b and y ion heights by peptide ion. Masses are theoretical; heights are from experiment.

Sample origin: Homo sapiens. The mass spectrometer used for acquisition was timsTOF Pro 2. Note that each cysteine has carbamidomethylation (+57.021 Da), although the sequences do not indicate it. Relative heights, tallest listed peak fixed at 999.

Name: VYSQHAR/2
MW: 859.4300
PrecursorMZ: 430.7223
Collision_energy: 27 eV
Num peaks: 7
246.156 317 y2
263.139 603 b2
383.215 524 y3
511.274 406 y4
598.306 999 y5
615.289 287 b5
761.369 287 y6

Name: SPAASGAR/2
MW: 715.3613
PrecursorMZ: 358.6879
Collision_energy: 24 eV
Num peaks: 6
256.129 515 b3
303.178 558 y3
390.210 768 y4
461.247 999 y5
532.284 473 y6
629.337 116 y7

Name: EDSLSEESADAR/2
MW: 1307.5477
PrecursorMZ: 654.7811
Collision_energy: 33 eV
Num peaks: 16
245.077 422 b2
246.156 209 y2
332.109 170 b3
361.183 213 y3
432.220 108 y4
445.193 170 b4
519.252 999 y5
532.225 170 b5
648.295 565 y6
661.268 50 b6
777.337 531 y7
790.310 97 b7
864.369 728 y8
877.342 166 b8
977.453 54 y9
1064.485 256 y10

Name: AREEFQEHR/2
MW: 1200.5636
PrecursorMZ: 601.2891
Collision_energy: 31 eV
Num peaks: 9
312.178 822 y2
486.231 644 b4
569.279 725 y4
716.347 161 y5
761.358 338 b6
845.390 999 y6
890.400 419 b7
974.433 354 y7
1027.459 725 b8

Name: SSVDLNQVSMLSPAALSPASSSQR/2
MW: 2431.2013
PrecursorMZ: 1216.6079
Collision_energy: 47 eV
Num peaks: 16
303.178 200 y2
389.167 490 b4
390.210 926 y3
564.274 200 y5
616.294 509 b6
732.363 182 y7
744.352 363 b7
819.396 454 y8
843.421 963 b8
932.480 763 y9
1003.517 436 y10
1061.493 400 b10
1171.607 672 y12
1261.609 472 b12
1371.723 999 y14
1589.795 182 y16

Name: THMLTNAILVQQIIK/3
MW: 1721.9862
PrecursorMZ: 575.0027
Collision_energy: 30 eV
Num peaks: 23
239.114 373 b2
260.197 301 y2
349.668 484 b6²⁺
364.737 579 y6²⁺
370.154 999 b3
373.281 87 y3
385.187 547 b7²⁺
421.279 452 y7²⁺
441.729 262 b8²⁺
477.821 547 y8²⁺
483.238 547 b4
498.271 460 b9²⁺
501.340 262 y4
584.286 349 b5
629.398 904 y5
698.329 809 b6
728.466 936 y6
769.366 840 b7
841.551 943 y7
882.450 333 b8
954.635 444 y8
995.534 103 b9
1094.603 174 b10

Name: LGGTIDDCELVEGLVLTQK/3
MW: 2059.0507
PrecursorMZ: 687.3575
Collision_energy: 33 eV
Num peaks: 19
329.182 225 b4
376.219 549 y3
442.266 657 b5
444.263 468 y8²⁺
489.303 972 y4
550.340 225 y10²⁺
557.293 540 b6
588.372 639 y5
672.320 459 b7
701.456 99 y6
758.477 999 y7
832.351 99 b8
887.520 909 y8
961.393 351 b9
986.588 477 y9
1074.477 243 b10
1099.672 234 y10
1173.546 126 b11
1359.610 99 b13

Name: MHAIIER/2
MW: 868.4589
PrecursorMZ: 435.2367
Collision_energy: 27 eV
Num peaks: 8
269.107 180 b2
304.162 77 y2
340.144 173 b3
417.246 222 y3
453.228 163 b4
530.330 565 y4
601.367 999 y5
738.426 156 y6

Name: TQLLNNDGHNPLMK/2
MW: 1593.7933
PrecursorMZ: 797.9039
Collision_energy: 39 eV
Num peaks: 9
230.114 999 b2
278.153 913 y2
343.198 689 b3
488.290 723 y4
602.333 740 y5
684.367 620 b6
796.413 723 y7
799.394 655 b7
1025.483 534 y9

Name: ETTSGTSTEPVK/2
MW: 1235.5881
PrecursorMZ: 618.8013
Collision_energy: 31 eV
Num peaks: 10
231.098 412 b2
343.234 571 y3
472.277 999 y4
573.324 714 y5
660.356 714 y6
761.404 174 y7
818.425 380 y8
894.369 380 b9
905.457 777 y9
1006.505 190 y10

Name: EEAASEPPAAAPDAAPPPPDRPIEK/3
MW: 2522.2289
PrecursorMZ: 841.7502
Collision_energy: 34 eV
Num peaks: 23
259.092 469 b2
321.700 530 y5²⁺
330.130 833 b3
401.167 424 b4
488.199 348 b5
524.793 280 y9²⁺
573.319 674 y10²⁺
617.241 999 b6
642.393 356 y5
644.356 333 y12²⁺
714.294 386 b7
750.396 394 y14²⁺
785.915 174 y15²⁺
821.433 401 y16²⁺
854.473 295 y7
882.384 272 b9
905.478 356 y18²⁺
953.421 76 b10
954.005 628 y19²⁺
1018.526 507 y20²⁺
1062.042 484 y21²⁺
1097.561 227 y22²⁺
1145.631 98 y10

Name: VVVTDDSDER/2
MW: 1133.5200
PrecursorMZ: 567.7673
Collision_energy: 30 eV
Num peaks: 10
298.213 424 b3
304.162 471 y2
399.260 88 b4
419.188 400 y3
506.221 687 y4
621.247 296 y5
736.274 352 y6
837.322 935 y7
936.391 999 y8
1035.459 88 y9

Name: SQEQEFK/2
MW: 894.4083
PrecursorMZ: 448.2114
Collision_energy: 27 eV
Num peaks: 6
423.224 285 y3
473.199 999 b4
551.282 500 y4
602.242 547 b5
680.325 999 y5
808.384 595 y6

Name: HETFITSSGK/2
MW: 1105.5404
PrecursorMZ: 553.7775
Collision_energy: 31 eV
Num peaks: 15
267.109 679 b2
291.166 986 y3
368.156 799 b3
378.198 986 y4
479.246 653 y5
515.225 773 b4
592.330 400 y6
628.309 999 b5
729.357 146 b6
739.398 813 y7
816.389 160 b7
840.446 999 y8
903.421 133 b8
960.442 346 b9
969.489 146 y9